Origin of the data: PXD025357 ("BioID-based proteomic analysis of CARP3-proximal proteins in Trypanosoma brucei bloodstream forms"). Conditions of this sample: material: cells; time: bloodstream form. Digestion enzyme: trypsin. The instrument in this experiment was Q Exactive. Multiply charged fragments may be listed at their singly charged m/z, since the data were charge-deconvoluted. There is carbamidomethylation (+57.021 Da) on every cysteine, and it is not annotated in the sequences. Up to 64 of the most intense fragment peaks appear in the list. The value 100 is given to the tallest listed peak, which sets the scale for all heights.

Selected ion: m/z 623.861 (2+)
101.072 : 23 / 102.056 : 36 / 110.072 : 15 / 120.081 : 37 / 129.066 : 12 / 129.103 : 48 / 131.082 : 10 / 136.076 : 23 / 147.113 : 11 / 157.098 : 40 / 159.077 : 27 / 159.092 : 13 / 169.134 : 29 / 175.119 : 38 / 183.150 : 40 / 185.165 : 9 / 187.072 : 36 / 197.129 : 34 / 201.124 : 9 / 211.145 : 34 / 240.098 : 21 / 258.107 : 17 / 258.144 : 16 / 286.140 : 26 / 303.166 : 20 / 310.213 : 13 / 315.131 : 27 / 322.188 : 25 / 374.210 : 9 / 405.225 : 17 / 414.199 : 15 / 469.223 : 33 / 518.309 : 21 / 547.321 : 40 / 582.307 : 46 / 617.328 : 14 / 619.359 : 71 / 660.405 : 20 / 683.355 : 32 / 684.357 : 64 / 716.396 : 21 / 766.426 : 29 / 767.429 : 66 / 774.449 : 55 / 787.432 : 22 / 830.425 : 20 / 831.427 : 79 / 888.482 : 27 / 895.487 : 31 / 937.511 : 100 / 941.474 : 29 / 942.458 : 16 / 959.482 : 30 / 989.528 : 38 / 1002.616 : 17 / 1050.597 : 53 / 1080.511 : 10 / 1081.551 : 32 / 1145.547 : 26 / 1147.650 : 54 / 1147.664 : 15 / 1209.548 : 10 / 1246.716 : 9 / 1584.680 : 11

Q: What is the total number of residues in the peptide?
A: A total of 11 residues.

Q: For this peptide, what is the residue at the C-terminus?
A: Arginine, written R.

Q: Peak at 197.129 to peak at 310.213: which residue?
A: A gap of 113.084 fits leucine or isoleucine (L/I), residue mass 113.084.

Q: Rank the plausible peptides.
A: VPLYNLALSTR (prob. 99%)

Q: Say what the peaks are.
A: Y immonium = 136.08 | a2+ = 169.13 | y1+ = 175.12 | b2+ = 197.13 | b3+ = 310.21 | int(PLY) = 374.21 | y5+ = 547.32 | y6+ = 660.41 | y7+ = 774.45 | y8+ = 937.51 | y9+ = 1050.60 | y10+ = 1147.65 | precursor+ = 1246.72

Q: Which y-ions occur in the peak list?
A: y1, y5, y6, y7, y8, y9 and y10.

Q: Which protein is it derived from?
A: Mak10 subunit, NatC N(Alpha)-terminal acetyltransferase (Tb05.3C6.330, Q582D3), residues 542 to 552.

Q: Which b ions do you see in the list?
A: b2 and b3.